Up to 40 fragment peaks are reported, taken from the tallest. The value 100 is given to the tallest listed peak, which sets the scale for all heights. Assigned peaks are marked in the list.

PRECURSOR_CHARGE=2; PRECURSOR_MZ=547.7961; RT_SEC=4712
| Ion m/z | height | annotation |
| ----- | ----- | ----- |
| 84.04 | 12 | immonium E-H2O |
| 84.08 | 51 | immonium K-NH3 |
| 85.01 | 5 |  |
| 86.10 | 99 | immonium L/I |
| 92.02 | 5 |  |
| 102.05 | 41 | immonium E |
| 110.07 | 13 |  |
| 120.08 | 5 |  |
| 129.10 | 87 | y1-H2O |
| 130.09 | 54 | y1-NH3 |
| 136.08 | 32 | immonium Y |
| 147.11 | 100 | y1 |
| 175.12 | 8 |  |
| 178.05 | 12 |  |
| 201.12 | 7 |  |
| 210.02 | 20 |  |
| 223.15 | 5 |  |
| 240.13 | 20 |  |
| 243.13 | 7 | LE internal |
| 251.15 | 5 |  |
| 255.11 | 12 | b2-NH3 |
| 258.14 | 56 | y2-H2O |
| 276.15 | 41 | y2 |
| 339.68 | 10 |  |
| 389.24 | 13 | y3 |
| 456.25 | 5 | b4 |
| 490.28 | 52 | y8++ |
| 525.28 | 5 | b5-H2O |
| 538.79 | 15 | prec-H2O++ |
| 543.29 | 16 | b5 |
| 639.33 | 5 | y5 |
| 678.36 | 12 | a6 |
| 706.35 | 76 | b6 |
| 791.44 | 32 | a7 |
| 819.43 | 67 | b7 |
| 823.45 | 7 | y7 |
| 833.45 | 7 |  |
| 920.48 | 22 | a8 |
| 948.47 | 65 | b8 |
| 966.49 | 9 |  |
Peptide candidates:
* DRLASYLEK [99%]
Modified residues: none
Molecular formula: C48H79N13O16
Theoretical neutral mass: 1093.5768 Da
Bonds covered: 7 of 8
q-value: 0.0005
Precursor neutral mass: 1093.578 Da
Termini: one end was not made by the enzyme
Order taken from the database: L3-A4

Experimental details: Species in the dataset: Homo sapiens and Mus musculus. The proteins had been digested by trypsin. Source instrument: Q Exactive.